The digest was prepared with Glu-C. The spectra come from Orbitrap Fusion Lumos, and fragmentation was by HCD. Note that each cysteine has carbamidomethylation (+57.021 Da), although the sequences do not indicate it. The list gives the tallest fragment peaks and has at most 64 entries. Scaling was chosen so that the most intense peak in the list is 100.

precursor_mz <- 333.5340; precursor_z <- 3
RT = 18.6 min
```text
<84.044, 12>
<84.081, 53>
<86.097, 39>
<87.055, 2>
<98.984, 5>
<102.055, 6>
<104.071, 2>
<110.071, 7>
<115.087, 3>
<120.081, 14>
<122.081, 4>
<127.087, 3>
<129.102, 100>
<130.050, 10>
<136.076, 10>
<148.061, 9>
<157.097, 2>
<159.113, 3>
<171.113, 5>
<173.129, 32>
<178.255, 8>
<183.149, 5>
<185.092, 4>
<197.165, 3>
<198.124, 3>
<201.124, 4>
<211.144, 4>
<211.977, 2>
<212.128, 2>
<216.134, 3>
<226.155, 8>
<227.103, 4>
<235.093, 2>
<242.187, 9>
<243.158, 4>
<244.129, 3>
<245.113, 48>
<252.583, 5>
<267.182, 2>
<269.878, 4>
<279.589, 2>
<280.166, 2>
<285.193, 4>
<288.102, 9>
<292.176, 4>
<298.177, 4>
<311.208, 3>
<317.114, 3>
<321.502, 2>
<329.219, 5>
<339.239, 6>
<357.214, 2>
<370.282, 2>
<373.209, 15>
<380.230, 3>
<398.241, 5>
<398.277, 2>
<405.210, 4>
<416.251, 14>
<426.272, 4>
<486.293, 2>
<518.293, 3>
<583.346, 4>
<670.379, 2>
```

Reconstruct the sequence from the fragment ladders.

Charge 3+ and m/z 333.5340 put the neutral mass of the precursor at 997.580 Da.

y-ion series, C-terminus onward, starting at 19.018 (water plus a proton):
y1 148.061: +129.043 = E
y2 245.113: +97.052 = P
y3 373.209: +128.096 = K
y4 486.293: +113.084 = L/I
y5 583.346: +97.053 = P
y6 670.379: +87.033 = S
Gap from the last y ion to MH+: 328.21 = an unassigned stretch

b ions: N-terminus first, starting mass one proton (1.007):
b2 201.124: +200.117 = maybe L/I + S, or T + V; order not shown
b3 329.219: +128.095 = K
b4 416.251: +87.032 = S

So far the sequence reads [200.117 Da]KSPLKPE, with masses in place of the unread parts. Read L as L or I.

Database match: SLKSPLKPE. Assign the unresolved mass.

200.117 = SL (calculated 200.116)
The peptide's calculated mass is 997.581 Da.

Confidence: very strong
Fragment assignments:
148.061,y1
245.113,y2
373.209,y3
486.293,y4
583.346,y5
292.176,y5^2+
670.379,y6
201.124,b2
329.219,b3
416.251,b4
426.272,b8^2+
130.050,y1-H2O
227.103,y2-H2O
311.208,b3-H2O
398.241,b4-H2O
173.129,a2
280.166,internal SPL-H2O
298.177,internal SPL
339.239,internal PLK
84.044,imm(E-H2O)
84.081,imm(K-NH3)
86.097,imm(L/I)
102.055,imm(E)